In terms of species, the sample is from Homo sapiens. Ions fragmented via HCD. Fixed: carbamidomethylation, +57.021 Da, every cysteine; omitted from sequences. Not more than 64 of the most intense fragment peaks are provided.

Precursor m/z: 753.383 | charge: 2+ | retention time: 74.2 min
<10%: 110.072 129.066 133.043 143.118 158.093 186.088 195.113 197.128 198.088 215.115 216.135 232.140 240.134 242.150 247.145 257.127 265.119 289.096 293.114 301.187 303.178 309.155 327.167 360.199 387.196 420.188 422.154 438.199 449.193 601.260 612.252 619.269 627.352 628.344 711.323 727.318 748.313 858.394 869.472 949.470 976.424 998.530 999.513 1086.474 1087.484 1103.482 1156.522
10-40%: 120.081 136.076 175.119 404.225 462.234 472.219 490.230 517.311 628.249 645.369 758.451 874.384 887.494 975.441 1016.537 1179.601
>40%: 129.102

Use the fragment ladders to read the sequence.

For the precursor at m/z 753.383 in charge state 2+, the neutral mass is 1504.751 Da.

We read the y series from the C-terminus, starting from water plus a proton (19.018):
y1 175.119: +156.101 = R
y2 232.140: +57.021 = G
y3 303.178: +71.038 = A
y4 404.225: +101.047 = T
y5 517.311: +113.086 = L/I
y6 645.369: +128.058 = Q
y7 758.451: +113.082 = L/I
y8 887.494: +129.043 = E
y9 1016.537: +129.043 = E
y10 1179.601: +163.064 = Y
Taking the last y ion from MH+ leaves 326.16 = a gap, not read here

Starting from a proton (1.007), the b series reads from the N-terminus:
b? 327.167: +326.160 = a gap, not read here
b? 490.230: +163.063 = Y
b? 619.269: +129.039 = E
b? 748.313: +129.044 = E

Reading, N- to C-terminus: [326.160 Da]YEELQLTAGR (unresolved stretches are given as masses). L = Leu or Ile.

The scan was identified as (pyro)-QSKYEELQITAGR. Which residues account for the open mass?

326.160: (pyro)-QSK, 326.159 by calculation
Peptide mass: 1504.752 Da (calculated).

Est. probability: 0.99
Interpreted peaks: 129.07: int AG | 136.08: imm. Y | 158.09: y1-NH3 | 175.12: y1 | 215.12: y2-NH3 | 216.14: int SK | 232.14: y2 | 242.15: int LQ | 265.12: int YE-CO | 293.11: int YE | 303.18: y3 | 309.16: b3-H2O | 327.17: b3 | 387.20: y4-NH3 | 404.23: y4 | 422.15: int YEE | 462.23: a4 | 472.22: b4-H2O | 490.23: b4 | 517.31: y5 | 601.26: b5-H2O | 619.27: b5 | 627.35: y6-H2O | 628.34: y6-NH3 | 645.37: y6 | 748.31: b6 | 758.45: y7 | 887.49: y8 | 998.53: y9-H2O | 999.51: y9-NH3 | 1016.54: y9 | 1179.60: y10